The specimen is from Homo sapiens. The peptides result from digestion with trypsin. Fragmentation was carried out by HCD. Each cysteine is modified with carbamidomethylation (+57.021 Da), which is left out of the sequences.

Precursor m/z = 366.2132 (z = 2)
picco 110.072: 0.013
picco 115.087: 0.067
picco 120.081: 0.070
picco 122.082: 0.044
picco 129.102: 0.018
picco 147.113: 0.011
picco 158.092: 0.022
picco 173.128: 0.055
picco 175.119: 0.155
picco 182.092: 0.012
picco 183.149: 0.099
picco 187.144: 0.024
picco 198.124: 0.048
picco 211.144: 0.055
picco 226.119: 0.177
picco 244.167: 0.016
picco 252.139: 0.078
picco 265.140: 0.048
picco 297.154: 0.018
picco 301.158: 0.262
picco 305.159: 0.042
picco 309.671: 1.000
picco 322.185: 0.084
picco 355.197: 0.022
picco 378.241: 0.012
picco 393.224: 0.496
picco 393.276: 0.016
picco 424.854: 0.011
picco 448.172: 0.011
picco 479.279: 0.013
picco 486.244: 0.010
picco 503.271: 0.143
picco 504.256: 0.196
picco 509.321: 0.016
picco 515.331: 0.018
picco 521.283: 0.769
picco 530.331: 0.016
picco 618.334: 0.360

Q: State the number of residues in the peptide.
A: Number of residues: 6.

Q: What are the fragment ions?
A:
  120.08 imm. F
  158.09 y1-NH3
  175.12 y1
  183.15 a2
  198.12 int PQ-CO
  211.14 b2
  226.12 int PQ
  297.15 int PQA
  301.16 y5-NH3++
  305.16 y2-NH3
  309.67 y5++
  322.19 y2
  393.22 y3
  503.27 y4-H2O
  504.26 y4-NH3
  521.28 y4
  618.33 y5

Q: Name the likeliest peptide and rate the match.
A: LPQAFR, near certain, 99%

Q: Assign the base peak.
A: Peak at m/z 309.671, assigned y5++: the last 5 residues (PQAFR), charge 2+.

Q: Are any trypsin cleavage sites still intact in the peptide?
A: No site was missed.

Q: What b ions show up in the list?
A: b2.